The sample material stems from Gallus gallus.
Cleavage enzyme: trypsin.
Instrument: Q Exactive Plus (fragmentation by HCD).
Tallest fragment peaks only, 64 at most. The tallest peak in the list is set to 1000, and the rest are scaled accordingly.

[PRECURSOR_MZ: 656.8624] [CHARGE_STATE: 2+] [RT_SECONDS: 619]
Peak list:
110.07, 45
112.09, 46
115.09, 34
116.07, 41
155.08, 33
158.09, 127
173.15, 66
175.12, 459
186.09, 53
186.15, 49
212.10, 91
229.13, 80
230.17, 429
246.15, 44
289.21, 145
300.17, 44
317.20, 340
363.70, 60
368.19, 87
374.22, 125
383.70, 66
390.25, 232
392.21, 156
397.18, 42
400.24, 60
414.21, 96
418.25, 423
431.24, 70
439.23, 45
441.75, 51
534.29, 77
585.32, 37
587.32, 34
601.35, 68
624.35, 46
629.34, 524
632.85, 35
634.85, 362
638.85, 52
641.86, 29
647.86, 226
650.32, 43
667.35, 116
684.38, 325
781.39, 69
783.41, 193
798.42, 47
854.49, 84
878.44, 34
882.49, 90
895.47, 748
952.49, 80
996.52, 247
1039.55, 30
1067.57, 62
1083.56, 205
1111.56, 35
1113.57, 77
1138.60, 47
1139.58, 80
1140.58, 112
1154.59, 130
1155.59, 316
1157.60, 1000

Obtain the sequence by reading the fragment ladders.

The precursor's neutral mass is 1311.710 Da, given m/z 656.8624 and charge 2+.

y ions: C-terminus first, starting mass water plus a proton (19.018):
y1 175.12: +156.10 = R
y2 246.15: +71.03 = A
y4 431.24: +185.09 = perhaps A + N, or G + Q (order unknown)
y6 587.32: +156.08 = perhaps G + V (order unknown)
y7 684.38: +97.06 = P
y8 798.42: +114.04 = N
y9 895.47: +97.05 = P
From the final y ion to the full peptide (MH+): 417.25 = perhaps S + T, after taking off the terminal +229.16 (order unknown)

The b ions, taken from the N-terminus, build up from a proton (1.007):
b1 317.20: +316.19 = S with the terminal +229.16
b2 418.25: +101.05 = T
b4 629.34: +211.09 = perhaps N + P (order unknown)
b6 783.41: +154.07 = perhaps G + P (order unknown)
b7 882.49: +99.08 = V
b8 996.52: +114.03 = N
b9 1067.57: +71.05 = A
b10 1138.60: +71.03 = A
Beyond the last b ion, up to the whole peptide (MH+, less water): 156.11 = R

Given the precursor mass, the b ion at 783.41 and the y ion at 587.32 break bonds that are 57.01 apart: G

Peptide match (+229.16)-STPNPGVNAAR; calc. mass 1311.710 Da.

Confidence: 99%
Peak identities:
* 112.09 = R-NH3 immonium
* 155.08 = internal PG
* 158.09 = y1-NH3
* 175.12 = y1
* 186.09 = internal NA
* 212.10 = internal PN
* 229.13 = y2-NH3
* 230.17 = cleaved tag
* 246.15 = y2
* 289.21 = a1
* 300.17 = y3-NH3
* 317.20 = b1
* 368.19 = internal NPGV
* 390.25 = a2
* 400.24 = b2-H2O
* 414.21 = y4-NH3
* 418.25 = b2
* 431.24 = y4
* 439.23 = internal PGVNA
* 587.32 = y6
* 601.35 = a4
* 629.34 = b4
* 647.86 = precursor-H2O²⁺
* 667.35 = y7-NH3
* 684.38 = y7
* 781.39 = y8-NH3
* 783.41 = b6
* 798.42 = y8
* 854.49 = a7
* 878.44 = y9-NH3
* 882.49 = b7
* 895.47 = y9
* 996.52 = b8
* 1067.57 = b9
* 1138.60 = b10